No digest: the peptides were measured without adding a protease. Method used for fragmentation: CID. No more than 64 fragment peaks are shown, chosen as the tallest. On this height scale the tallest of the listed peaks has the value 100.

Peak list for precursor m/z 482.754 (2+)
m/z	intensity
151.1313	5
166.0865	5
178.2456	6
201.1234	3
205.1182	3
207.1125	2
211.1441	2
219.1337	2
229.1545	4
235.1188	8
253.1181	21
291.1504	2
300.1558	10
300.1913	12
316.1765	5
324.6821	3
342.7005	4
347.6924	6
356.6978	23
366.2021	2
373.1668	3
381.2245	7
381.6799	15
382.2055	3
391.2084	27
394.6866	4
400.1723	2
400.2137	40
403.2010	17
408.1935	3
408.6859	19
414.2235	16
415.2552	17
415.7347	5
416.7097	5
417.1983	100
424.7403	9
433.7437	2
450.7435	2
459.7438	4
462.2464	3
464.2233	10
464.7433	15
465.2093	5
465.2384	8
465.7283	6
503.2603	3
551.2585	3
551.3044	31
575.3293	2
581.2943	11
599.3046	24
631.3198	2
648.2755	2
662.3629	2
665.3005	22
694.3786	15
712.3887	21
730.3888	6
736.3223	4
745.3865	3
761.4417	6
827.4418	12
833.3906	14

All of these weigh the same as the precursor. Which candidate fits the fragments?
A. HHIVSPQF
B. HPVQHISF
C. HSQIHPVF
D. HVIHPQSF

(B)
b and y ions matched to peaks: 4 for A, 15 for B, 4 for C and 7 for D.

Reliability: 0.99
Explained peaks:
* 166.0865 = y1
* 235.1188 = b2
* 253.1181 = y2
* 291.1504 = b5-H2O²⁺
* 300.1558 = b5²⁺
* 316.1765 = b3-H2O
* 347.6924 = b6-H2O²⁺
* 356.6978 = b6²⁺
* 366.2021 = y3
* 391.2084 = b7-H2O²⁺
* 400.2137 = b7²⁺
* 414.2235 = y7²⁺
* 462.2464 = b4
* 503.2603 = y4
* 575.3293 = PVQHI internal
* 581.2943 = b5-H2O
* 599.3046 = b5
* 631.3198 = y5
* 662.3629 = PVQHIS internal
* 694.3786 = b6-H2O
* 712.3887 = b6
* 730.3888 = y6
* 827.4418 = y7
Probable co-eluting peptide: GHLENNPAL, 2+, precursor 482.75. Ions: y3 300.1913, b5 551.2585, b6 665.3005, b8 833.3906